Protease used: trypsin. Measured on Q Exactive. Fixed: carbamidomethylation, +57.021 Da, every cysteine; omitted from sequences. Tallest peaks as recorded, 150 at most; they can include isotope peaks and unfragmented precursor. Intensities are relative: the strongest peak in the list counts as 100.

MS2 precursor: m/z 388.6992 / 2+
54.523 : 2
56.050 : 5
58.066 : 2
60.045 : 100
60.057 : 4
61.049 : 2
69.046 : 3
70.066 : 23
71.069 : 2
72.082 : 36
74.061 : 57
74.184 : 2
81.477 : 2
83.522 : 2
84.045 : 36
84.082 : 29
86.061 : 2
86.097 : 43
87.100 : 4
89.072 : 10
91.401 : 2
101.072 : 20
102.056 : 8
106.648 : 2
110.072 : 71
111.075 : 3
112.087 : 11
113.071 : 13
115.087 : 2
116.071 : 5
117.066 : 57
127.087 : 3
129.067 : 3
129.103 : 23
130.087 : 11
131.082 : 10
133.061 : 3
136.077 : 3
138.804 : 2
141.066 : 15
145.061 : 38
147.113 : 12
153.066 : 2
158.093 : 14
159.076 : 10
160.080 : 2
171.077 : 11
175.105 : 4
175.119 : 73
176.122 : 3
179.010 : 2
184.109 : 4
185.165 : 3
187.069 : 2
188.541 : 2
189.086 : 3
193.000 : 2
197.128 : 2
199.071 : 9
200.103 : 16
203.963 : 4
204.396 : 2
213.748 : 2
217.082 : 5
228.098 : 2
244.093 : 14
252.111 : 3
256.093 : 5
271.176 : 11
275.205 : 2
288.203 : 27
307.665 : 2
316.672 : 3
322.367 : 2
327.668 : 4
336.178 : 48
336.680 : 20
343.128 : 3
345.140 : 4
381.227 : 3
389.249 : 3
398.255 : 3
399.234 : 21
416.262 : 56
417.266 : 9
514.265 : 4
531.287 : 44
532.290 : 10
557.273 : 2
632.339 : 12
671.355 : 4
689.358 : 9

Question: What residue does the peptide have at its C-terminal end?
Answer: The residue is arginine (R).

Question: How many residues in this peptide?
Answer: Peptide length = 7 residues.

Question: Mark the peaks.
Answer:
175.12	y1 +R
288.20	y2 +I
416.26	y3 +Q
531.29	y4 +D
632.34	y5 +T
316.67	y5++
689.36	y6 +G
145.06	b2 +SG
158.09	y1-NH3
271.18	y2-NH3
399.23	y3-NH3
514.27	y4-NH3
307.67	y5-H2O++
671.36	y6-H2O
336.18	y6-H2O++
228.10	b3-H2O
343.13	b4-H2O
60.05	a1
117.07	a2
131.08	internal GT-CO
141.07	internal GT-H2O
159.08	internal GT
189.09	internal TD-CO
199.07	internal TD-H2O
217.08	internal TD
244.09	internal DQ
345.14	internal TDQ
74.06	imm T
84.05	imm Q-NH3
86.10	imm L/I
101.07	imm Q
112.09	imm R-NH3
61.05	a1 iso1
87.10	imm L/I iso1
160.08	internal GT iso1
176.12	y1 iso1
336.68	y6-H2O++ iso1
417.27	y3 iso1
532.29	y4 iso1

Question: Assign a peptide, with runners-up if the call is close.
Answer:
- SGTDQIR	99%

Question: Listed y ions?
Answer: y1, y2, y3, y4, y5 and y6.

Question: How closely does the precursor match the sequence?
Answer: The error is +1.8 ppm, given a calculated m/z of 388.6985.

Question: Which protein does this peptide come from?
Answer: Basic blue protein (LOC100499869, C6SXK8), residues 88 to 94.

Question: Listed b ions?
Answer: b2.